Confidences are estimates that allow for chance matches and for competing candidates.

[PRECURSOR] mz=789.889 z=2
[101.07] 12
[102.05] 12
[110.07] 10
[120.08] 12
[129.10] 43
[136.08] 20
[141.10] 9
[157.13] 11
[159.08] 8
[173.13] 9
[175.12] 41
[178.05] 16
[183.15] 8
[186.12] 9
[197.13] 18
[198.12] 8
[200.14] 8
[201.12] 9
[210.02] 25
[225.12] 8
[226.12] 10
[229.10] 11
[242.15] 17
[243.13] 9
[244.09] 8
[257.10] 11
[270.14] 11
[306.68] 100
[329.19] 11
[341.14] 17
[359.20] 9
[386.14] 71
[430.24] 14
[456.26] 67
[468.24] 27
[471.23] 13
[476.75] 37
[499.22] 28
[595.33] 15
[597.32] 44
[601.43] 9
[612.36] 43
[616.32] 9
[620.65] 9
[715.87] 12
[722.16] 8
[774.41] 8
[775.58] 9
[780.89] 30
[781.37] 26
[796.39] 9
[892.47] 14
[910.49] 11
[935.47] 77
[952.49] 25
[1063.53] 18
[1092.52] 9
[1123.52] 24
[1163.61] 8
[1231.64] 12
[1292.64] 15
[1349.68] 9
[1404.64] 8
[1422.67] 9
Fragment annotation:
175.12	y1
359.20	y3
456.26	y4
612.36	y5
952.49	y8
476.75	y8++
597.32	y10++
257.10	b2
386.14	b3
499.22	b4
1123.52	b9
1404.64	b12
595.33	y5-NH3
935.47	y8-NH3
468.24	y8-NH3++
1063.53	y9-NH3
229.10	a2
471.23	a4
780.89	parent-H2O++
781.37	parent-NH3++
198.12	int QP-CO
225.12	int LE-H2O
226.12	int QP
242.15	int LQ
243.13	int LE
244.09	int QD
341.14	int PQD
101.07	imm(Q)
102.05	imm(E)
Assignment: C(+39.99)LELQPQDRPPSR
Estimated confidence: more likely than not
Runners-up: none

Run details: The sample material stems from Mus musculus. Recorded for this sample: material: keratinocytes; genotype: Cre-inducible TurboID-MAP3K1 transgenic. The peptides result from digestion with trypsin. Mass spectrometer: Orbitrap Eclipse. Fragmentation method: HCD.